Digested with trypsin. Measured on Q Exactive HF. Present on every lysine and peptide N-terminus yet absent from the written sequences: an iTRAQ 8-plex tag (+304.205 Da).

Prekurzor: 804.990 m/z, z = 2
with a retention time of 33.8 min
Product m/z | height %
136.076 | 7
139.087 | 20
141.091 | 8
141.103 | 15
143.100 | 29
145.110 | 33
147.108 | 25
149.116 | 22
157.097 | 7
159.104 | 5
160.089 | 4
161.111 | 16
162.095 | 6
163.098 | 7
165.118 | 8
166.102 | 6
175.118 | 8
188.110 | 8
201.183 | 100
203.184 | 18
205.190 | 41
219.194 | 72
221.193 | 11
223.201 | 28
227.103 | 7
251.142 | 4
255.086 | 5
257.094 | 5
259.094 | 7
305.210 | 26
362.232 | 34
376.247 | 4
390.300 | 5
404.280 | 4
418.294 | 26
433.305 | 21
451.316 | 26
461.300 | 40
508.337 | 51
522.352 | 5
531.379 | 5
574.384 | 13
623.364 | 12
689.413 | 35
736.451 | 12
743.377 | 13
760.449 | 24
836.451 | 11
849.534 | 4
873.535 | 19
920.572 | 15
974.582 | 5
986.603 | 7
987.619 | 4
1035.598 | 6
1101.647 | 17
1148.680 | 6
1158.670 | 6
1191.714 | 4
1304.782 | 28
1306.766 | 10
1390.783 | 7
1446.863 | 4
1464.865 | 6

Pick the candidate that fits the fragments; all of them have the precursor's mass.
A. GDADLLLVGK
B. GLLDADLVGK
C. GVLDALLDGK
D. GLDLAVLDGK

Option C: GVLDALLDGK. Totals of matched b and y ions: 5 for A, 5 for B, 16 for C and 9 for D.

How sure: 99%
Peaks accounted for: 508.34: y2, 461.30: b2, 689.41: b4, 362.23: b1, 305.21: tag ion, 451.32: y1, 760.45: b5, 433.31: a2, 873.54: b6, 1101.65: b8, 920.57: y6, 574.38: b3, 623.36: y3, 736.45: y4, 1148.68: y8, 1035.60: y7, 1158.67: b9, 849.53: y5